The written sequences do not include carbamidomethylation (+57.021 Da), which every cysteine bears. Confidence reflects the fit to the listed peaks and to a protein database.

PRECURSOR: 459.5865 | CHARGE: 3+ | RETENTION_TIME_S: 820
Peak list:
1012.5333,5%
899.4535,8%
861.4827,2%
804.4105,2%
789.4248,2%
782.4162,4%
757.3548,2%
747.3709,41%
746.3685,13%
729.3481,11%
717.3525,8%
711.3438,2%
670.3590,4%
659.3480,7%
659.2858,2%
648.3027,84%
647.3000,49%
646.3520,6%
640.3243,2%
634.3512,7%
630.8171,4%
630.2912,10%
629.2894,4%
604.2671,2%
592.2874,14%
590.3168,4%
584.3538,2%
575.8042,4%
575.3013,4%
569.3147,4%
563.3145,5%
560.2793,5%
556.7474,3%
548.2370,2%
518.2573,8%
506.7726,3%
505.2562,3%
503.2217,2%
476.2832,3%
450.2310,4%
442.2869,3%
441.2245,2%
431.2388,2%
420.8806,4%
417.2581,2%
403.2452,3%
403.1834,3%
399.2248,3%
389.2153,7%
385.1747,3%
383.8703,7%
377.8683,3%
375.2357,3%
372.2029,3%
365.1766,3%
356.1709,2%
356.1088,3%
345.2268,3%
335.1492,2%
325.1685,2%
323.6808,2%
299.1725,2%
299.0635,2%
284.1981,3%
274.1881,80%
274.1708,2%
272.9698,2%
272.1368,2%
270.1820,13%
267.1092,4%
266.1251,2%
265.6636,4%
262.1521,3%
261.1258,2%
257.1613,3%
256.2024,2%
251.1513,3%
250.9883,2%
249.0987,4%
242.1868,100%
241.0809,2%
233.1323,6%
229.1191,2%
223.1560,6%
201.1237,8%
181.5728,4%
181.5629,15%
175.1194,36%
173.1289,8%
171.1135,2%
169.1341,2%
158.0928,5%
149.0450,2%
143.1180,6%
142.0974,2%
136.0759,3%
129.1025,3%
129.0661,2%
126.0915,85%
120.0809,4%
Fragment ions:
y1 +R	175.1194
y2 +S	262.1521
y3 +I	375.2357
y4 +T	476.2832
y5 +S	563.3145
y6 +A	634.3512
y8 +GK(+42.01)	861.4827
y8 2+	431.2388
b2 +HQ	266.1251
b3 +H	403.1834
b6 2+ +IGK(+42.01)	372.2029
y1-NH3	158.0928
b2-NH3	249.0987
b3-H2O	385.1747
immonium K(ac)-NH3	126.0915
immonium K(ac)	143.1180
Interpretation: HQHIGK(+42.01)ASTISR
Certainty: fairly high, 90%
Chemical formula: C58H97N21O18 | Error: +4.1 ppm | Backbone bonds with an ion: 9 of 11 | Protein match: Large ribosomal subunit protein uL2B (RPL2B, P0CX46) | Residues: 216-227 | Neutral mass: 1375.738 Da | Termini: one end was not made by the enzyme | Order not shown by the fragments: H1-Q2, G5-K6

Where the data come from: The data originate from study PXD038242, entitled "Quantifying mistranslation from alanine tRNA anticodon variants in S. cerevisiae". The sample was prepared from Saccharomyces cerevisiae. Sample conditions: material: cells; medium: medium lacking leucine and uracil. Enzyme: trypsin. Spectra from Orbitrap Eclipse, fragmentation method HCD.